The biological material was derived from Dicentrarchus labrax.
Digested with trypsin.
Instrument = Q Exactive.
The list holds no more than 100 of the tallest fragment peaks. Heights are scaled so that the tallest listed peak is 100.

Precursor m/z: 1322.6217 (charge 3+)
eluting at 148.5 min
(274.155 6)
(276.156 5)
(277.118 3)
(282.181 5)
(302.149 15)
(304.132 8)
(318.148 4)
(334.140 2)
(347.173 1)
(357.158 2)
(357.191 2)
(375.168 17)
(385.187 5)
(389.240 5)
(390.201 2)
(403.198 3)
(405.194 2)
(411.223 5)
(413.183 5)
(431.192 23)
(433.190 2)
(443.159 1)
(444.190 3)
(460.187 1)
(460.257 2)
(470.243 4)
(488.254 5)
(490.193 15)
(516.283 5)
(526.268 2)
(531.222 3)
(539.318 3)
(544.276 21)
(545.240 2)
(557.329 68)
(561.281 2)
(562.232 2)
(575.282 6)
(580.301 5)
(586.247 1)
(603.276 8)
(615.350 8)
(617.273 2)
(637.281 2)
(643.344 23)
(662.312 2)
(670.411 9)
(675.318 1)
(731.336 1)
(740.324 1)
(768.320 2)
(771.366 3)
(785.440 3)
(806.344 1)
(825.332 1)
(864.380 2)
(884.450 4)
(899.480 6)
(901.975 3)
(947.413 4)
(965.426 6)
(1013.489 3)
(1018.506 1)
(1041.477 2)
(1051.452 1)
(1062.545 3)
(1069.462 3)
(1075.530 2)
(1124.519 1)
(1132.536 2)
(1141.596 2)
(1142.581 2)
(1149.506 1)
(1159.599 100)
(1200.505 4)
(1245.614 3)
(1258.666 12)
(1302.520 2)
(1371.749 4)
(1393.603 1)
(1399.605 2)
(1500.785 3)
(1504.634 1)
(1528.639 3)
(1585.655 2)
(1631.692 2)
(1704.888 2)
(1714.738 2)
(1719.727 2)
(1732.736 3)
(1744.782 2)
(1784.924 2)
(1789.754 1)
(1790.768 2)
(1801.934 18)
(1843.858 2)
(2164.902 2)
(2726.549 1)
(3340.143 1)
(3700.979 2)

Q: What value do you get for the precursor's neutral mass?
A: With 1.00728 as the proton mass, (m/z − 1.00728) × 3 = 3964.843 Da.

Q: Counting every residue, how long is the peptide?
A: It has 37 residues.

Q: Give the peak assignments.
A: 276.156: y2 +EK, 389.240: y3 +L, 557.329: y5 +PA, 670.411: y6 +I, 785.440: y7 +D, 899.480: y8 +N, 1062.545: y9 +Y, 1159.599: y10 +P, 580.301: y10^2+, 1258.666: y11 +V, 1371.749: y12 +L, 1500.785: y13 +E, 1704.888: y15 +GF, 1801.934: y16 +P, 304.132: b3 +TMA, 375.168: b4 +A, 488.254: b5 +I, 575.282: b6 +S, 662.312: b7 +S, 965.426: b10 +STD, 1149.506: b12 +PS, 1399.605: b14 +SY, 1528.639: b15 +E, 1585.655: b16 +G, 1732.736: b17 +F, 1789.754: b18 +G, 2164.902: b21 +PFM, 539.318: y5-18, 1141.596: y10-18, 1142.581: y10-17, 1784.924: y16-17, 357.158: b4-18, 470.243: b5-18, 731.336: b8-18, 947.413: b10-18, 1714.738: b17-18, 347.173: a4, 460.257: a5, 277.118: int(FE), 282.181: int(IPA), 302.149: int(FGP), 334.140: int(EGF), 390.201: int(FEL), 411.223: int(PALE), 431.192: int(PGFE), 433.190: int(GPFM), 490.193: int(PYND), 544.276: int(PGFEL), 603.276: int(PYNDI), 643.344: int(PGFELV), 1790.768: b18 13C

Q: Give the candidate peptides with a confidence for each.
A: TMAAISSSTDPSSYEGFGPFMPGFELVPYNDIPALEK, 0.99

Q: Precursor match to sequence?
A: The mass error is +0.1 ppm, as the calculated m/z is 1322.6215.

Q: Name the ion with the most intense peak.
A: It is y10 at m/z 1159.599: the last 10 residues (PYNDIPALEK), charge 1+.